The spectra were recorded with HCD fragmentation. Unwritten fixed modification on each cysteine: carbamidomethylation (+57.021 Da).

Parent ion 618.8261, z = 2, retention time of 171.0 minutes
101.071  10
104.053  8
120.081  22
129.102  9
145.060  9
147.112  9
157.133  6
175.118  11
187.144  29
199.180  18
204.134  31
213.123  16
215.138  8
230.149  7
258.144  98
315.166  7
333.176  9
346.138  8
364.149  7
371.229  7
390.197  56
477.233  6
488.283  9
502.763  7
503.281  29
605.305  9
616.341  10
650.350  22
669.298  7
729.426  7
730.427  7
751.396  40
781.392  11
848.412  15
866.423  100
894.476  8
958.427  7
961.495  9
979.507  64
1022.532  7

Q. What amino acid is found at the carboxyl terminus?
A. Lysine, written K.

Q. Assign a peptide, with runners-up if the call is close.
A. SGLLDTFIGEGK (very high)

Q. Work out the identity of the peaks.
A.
866.423: y8+
258.144: b3+
979.507: y9+
390.197: y4+
751.396: y7+
204.134: y2+
503.281: y5+
120.081: immonium F
650.350: y6+
848.412: y8-H2O+
961.495: y9-H2O+
333.176: y3+
147.112: y1+
129.102: y1-H2O+
145.060: b2+
346.138: int DTF-H2O
315.166: y3-H2O+
371.229: b4+
230.149: a3+
364.149: int DTF
477.233: int LDTF

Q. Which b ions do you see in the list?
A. b2, b3 and b4.